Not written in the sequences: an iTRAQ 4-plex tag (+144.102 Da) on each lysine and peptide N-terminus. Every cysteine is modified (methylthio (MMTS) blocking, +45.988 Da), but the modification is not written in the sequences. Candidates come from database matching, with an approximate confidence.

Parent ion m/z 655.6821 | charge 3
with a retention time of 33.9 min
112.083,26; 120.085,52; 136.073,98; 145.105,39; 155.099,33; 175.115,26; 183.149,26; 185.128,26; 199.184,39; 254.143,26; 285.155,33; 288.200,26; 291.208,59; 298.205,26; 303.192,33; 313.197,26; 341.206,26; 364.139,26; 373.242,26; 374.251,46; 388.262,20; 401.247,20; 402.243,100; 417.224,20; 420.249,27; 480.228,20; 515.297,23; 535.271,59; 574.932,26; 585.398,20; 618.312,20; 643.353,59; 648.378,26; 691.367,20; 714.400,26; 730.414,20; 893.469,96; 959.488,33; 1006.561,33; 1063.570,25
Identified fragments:
y2	288.20
a3	374.25
b3	402.24
b6	643.35
b7	714.40
y6	730.41
y7	893.47
b10	959.49
y8	1006.56
y9	1063.57
Top hit: SAVPSGASTGIYEALELR, highly likely, 90%
Modified residues: only the fixed ones | Formula: C83[13C]3H141N22[15N]O29 | Mass error: -4.7 ppm | Explained intensity: 33% | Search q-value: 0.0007 | Precursor neutral mass: 1964.024 Da

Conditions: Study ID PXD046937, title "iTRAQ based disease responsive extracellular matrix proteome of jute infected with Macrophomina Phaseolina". Taxon: Corchorus olitorius. Sample details: run type: fraction series; material: seedling extracellular matrix; extract: CaCl2-extracted cell wall proteins; itraq mix: uninfected control (114), Macrophomina phaseolina infected 24 h (115), 48 h (116), 96 h (117); fraction: SCX fraction 4. Enzyme: trypsin. Measurements were performed with TripleTOF 6600 as the instrument.